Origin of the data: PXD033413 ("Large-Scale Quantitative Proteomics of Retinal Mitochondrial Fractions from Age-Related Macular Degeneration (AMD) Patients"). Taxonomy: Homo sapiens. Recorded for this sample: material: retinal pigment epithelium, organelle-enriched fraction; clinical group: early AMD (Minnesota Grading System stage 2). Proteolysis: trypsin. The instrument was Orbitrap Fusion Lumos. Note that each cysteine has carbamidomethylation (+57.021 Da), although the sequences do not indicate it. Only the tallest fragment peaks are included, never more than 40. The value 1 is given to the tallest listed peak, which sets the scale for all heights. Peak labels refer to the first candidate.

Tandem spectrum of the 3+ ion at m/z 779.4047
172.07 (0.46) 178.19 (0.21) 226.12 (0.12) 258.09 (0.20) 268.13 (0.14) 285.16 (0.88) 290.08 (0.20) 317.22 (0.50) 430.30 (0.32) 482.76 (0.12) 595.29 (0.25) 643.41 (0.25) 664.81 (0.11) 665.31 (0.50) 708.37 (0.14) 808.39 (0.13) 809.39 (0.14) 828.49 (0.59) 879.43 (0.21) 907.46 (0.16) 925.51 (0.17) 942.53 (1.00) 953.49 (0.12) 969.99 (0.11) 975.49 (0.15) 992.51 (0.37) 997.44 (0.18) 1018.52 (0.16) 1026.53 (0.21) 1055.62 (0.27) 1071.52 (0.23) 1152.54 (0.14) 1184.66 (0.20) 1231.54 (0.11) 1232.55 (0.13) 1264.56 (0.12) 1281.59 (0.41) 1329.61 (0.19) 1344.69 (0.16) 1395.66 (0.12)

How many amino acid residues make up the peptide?
Residues: 21.

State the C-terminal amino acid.
Lysine, K.

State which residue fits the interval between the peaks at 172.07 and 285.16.
That is a gap of 113.09, so it matches leucine or isoleucine (L/I) (residue mass 113.08).

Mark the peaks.
y3 +GLK 317.22, y4 +I 430.30, y6 +NV 643.41, y8 +GQ 828.49, y9 +N 942.53, y10 +I 1055.62, y11 +E 1184.66, y12 +C 1344.69, y17^2 969.99, y18^2 +L 1026.53, b2 +NG 172.07, b3 +L 285.16, b8 879.43, b9 +I 992.51, b10 +C 1152.54, b11 +E 1281.59, y9-NH3 925.51, b3-NH3 268.13, b9-NH3 975.49, b11-NH3 1264.56, int CE 290.08

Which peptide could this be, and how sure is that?
NGLLTEHNICEINGQNVIGLK
Certainty: secure
Lower-ranked matches: none found

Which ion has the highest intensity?
The identity of the m/z 942.53 peak is y9: the last 9 residues (NGQNVIGLK), charge 1+.